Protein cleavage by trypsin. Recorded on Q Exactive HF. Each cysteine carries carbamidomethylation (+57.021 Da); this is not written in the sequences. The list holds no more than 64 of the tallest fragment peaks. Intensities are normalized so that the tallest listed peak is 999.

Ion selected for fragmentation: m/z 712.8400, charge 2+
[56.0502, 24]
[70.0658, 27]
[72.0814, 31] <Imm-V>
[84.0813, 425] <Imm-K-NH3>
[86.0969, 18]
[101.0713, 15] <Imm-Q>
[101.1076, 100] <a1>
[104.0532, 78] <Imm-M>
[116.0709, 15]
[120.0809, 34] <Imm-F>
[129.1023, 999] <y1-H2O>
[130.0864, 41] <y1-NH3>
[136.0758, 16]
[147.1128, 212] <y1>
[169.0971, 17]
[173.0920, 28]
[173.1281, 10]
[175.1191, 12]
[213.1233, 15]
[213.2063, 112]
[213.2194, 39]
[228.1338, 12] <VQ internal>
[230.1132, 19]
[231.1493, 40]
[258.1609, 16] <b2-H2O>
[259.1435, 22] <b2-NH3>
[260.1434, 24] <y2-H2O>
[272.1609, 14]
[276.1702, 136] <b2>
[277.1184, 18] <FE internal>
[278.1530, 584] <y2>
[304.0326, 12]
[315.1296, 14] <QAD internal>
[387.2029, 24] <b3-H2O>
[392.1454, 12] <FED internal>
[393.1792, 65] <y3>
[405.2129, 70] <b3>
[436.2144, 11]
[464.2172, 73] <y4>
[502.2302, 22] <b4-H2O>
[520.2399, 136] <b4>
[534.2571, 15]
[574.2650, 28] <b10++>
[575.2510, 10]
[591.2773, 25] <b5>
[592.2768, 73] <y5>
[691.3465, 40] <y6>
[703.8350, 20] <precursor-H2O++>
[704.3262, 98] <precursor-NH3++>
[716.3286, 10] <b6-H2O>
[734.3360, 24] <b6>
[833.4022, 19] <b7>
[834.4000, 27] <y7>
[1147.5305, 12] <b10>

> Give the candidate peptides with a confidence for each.
KFEDAE[Methyl]VQADMK
ID confidence: fairly high
Runners-up: none

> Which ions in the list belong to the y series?
y1, y2, y3, y4, y5, y6 and y7.

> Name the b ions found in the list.
b2, b3, b4, b5, b6, b7 and b10.

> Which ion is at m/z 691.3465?
The annotation at m/z 691.3465 is y6, which stands for the last 6 residues (VQADMK), charge 1+.

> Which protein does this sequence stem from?
Transcriptional coregulator SSA1 (SSA1, J9VZ70), residues 75 to 86.